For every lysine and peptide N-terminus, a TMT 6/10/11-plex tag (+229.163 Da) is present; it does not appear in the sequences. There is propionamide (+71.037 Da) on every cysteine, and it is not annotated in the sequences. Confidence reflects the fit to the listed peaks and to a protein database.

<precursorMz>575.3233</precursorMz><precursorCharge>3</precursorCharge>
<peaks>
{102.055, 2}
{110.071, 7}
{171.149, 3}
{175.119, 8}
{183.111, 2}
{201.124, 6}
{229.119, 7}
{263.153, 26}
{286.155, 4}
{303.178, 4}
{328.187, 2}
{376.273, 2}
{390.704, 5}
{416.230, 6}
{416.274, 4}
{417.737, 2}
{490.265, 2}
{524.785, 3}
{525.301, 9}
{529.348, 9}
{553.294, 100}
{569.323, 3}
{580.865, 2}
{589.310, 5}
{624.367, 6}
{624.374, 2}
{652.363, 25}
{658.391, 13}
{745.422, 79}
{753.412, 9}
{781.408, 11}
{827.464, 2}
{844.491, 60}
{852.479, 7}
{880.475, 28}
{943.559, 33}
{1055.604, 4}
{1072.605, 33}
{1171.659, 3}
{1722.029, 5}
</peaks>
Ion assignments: immonium E 102.055; immonium H 110.071; y1 175.119; internal VE-CO 201.124; internal VE 229.119; y2-NH3 286.155; y2 303.178; internal VEV 328.187; b8-H2O++ 524.785; a3 525.301; y4 529.348; b3 553.294; prec-H2O+++ 569.323; b9-H2O++ 589.310; a4 624.367; b4 652.363; y5 658.391; y6 745.422; a5 753.412; b5 781.408; y7-NH3 827.464; y7 844.491; a6 852.479; b6 880.475; y8 943.559; y9 1072.605
Peptide: EGHVEVVSELLQR
Posterior probability: 99%
Elemental formula: C72[13C]4H127N20[15N]O24 | Share of listed intensity explained: 87% | Source protein: Ankyrin-3 (Ank3, G5E8K5) | Location: 67-79 | Species: Mus musculus | Neutral mass: 1722.948 Da | Order not fixed by the main ion series: E1-H3

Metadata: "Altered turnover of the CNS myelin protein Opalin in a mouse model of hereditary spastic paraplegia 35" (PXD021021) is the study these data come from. Biological source: Mus musculus. Conditions of this sample: material: brain myelin; mixed conditions: wild type and FA2H knockout at 6, 13 and 17 months. Protease for the digest: trypsin. Spectrometer: LTQ Orbitrap Velos. Multiply charged fragments may be listed at their singly charged m/z, since the data were charge-deconvoluted.